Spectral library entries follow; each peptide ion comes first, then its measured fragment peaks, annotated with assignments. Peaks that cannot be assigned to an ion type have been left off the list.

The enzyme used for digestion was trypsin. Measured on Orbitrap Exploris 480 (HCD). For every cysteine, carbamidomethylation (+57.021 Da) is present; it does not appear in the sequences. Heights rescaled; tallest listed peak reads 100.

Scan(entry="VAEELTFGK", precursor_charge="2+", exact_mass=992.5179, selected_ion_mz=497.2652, peak_list=[(102.055,11.9,"Imm-E"),(120.081,15.6,"Imm-F"),(129.102,18.1,"y1-H2O+"),(130.086,9.0,"y1-NH3+"),(143.118,88.3,"a2+"),(147.113,16.5,"y1+"),(171.112,77.5,"b2+"),(173.092,5.7,"internal AE-CO"),(186.123,8.9,"y2-H2O+"),(197.128,5.3,"internal LT-H2O"),(201.087,10.4,"internal AE"),(204.134,24.8,"y2+"),(215.138,34.6,"internal LT"),(243.132,16.4,"internal EL"),(259.091,5.1,"internal EE"),(300.155,10.2,"b3+"),(330.129,4.3,"internal AEE"),(351.202,28.0,"y3+"),(452.250,27.5,"y4+"),(565.334,20.9,"y5+"),(676.366,3.9,"y6-H2O+"),(694.375,35.5,"y6+"),(805.409,15.2,"y7-H2O+"),(823.418,100.0,"y7+"),(876.444,5.8,"y8-H2O+"),(894.455,93.2,"y8+")])
Certainty: 0.99